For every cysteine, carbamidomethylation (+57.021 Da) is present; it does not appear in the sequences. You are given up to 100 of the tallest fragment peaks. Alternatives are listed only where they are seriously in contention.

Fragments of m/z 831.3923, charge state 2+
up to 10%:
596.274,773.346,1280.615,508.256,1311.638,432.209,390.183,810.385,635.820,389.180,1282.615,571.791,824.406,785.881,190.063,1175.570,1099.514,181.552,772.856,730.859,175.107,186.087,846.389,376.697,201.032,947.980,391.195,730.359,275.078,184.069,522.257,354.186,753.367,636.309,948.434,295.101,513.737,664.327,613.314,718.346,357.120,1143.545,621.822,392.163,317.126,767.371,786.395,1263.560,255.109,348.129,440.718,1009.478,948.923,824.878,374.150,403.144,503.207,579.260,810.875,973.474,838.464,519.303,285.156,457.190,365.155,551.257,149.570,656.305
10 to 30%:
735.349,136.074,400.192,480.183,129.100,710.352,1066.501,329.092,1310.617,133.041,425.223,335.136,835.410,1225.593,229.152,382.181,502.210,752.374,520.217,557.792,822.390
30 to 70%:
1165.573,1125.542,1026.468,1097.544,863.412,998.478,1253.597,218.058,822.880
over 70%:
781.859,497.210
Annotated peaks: 133.041: imm C(cam), 136.074: imm Y, 175.107: y2, 186.087: QG internal, 190.063: GC-CO internal, 218.058: GC internal, 275.078: GCG internal, 285.156: VQG internal, 317.126: y3-H2O, 335.136: y3, 354.186: a3, 365.155: b3-NH3, 374.150: y4-H2O, 382.181: b3, 391.195: QYV internal, 392.163: y4, 432.209: b7-NH3^2, 440.718: b7^2, 480.183: b4-NH3, 497.210: b4, 513.737: b8-NH3^2, 520.217: y5, 522.257: b8^2, 571.791: b9^2, 579.260: b5-NH3, 596.274: b5, 635.820: b10^2, 664.327: b11^2, 710.352: y12-NH3^2, 735.349: b6-NH3, 752.374: b6, 767.371: y13-NH3^2, 772.856: b13^2, 822.390: precursor-H2O^2, 822.880: precursor-NH3^2, 863.412: b7-NH3, 1026.468: b8-NH3, 1066.501: y9, 1125.542: b9-NH3, 1165.573: y10, 1253.597: b10-NH3, 1263.560: y11-NH3, 1280.615: y11, 1310.617: b11-NH3
What it could be:
1. (pyro)-QNRDVRQYVQGCGV	99%
Modified residues: cyclisation to pyroglutamate on the N-terminus; Formula: C68H108N24O23S; Theoretical neutral mass: 1660.7740 Da; Intensity explained: 56%; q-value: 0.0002; Protein's organism: Homo sapiens; Measured neutral mass: 1660.770 Da

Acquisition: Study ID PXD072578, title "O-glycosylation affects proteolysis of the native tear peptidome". Organism: Homo sapiens. Sample conditions: material: tear fluid; extract: endogenous peptides (10 kDa filtrate). The peptides went into the measurement without being digested by a protease. Precursors were fragmented using HCD; instrument: Orbitrap Eclipse.